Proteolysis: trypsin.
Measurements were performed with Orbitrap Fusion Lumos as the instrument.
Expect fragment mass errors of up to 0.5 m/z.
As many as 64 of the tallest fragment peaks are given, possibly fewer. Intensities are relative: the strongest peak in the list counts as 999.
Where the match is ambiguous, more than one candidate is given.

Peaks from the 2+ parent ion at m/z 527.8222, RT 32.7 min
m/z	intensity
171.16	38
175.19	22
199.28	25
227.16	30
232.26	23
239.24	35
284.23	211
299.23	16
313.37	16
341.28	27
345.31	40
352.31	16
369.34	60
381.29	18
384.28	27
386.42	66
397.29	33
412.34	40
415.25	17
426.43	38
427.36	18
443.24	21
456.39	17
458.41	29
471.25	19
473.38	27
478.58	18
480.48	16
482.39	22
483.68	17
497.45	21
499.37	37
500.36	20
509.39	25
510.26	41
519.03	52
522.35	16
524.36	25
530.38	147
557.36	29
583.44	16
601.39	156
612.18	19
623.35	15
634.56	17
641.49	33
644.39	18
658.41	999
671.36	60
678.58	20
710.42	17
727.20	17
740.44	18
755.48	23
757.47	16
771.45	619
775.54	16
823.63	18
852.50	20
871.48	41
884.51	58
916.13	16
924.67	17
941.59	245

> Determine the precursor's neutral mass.
With 1.00728 as the proton mass, (m/z − 1.00728) × 2 = 1053.630 Da.

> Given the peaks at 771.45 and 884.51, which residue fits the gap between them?
The gap comes to 113.06. The residue that fits is leucine or isoleucine (L/I), residue mass 113.08.

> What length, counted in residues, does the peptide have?
Residues: 11.

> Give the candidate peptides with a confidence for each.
{"IGILGAGQLGR": "secure"}

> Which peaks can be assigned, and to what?
175.19 is y1, 232.26 is y2, 345.31 is y3, 473.38 is y4, 530.38 is y5, 601.39 is y6, 658.41 is y7, 771.45 is y8, 386.42 is y8++, 884.51 is y9, 941.59 is y10, 171.16 is b2, 284.23 is b3, 397.29 is b4, 369.34 is a4, 426.43 is a5, 497.45 is a6, 519.03 is precursor-H2O++

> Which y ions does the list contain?
y1, y2, y3, y4, y5, y6, y7, y8, y9 and y10.

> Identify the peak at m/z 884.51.
The identity of the m/z 884.51 peak is y9: the last 9 residues (ILGAGQLGR), charge 1+.

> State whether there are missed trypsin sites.
Missed sites: 0.

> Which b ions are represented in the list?
b2, b3 and b4.